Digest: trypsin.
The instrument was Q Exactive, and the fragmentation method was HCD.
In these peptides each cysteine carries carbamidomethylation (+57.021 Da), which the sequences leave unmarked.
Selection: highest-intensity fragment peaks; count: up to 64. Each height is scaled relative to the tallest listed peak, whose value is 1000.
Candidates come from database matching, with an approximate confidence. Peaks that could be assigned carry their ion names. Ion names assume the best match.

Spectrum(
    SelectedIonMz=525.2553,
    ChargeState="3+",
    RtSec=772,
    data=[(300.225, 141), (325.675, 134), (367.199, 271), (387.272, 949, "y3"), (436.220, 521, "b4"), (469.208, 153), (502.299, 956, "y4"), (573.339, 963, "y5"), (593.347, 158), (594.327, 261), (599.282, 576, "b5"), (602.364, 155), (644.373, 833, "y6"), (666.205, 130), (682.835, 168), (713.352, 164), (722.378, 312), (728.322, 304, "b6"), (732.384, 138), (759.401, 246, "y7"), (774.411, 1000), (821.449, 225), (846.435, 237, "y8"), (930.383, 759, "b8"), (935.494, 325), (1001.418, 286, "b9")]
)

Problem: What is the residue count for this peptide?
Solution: The peptide is 14 residues long.

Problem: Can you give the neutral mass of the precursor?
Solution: The value is 1572.744 Da, the product of (m/z − 1.00728) and 3.

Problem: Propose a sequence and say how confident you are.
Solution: KGSYYESDAADLVR (confidence 0.99)

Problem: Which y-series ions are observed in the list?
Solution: y3, y4, y5, y6, y7 and y8.

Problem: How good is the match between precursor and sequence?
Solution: Theoretical m/z 525.2546; mass error +1.3 ppm.

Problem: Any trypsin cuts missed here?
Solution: The chain stayed uncut after K1, which makes 1.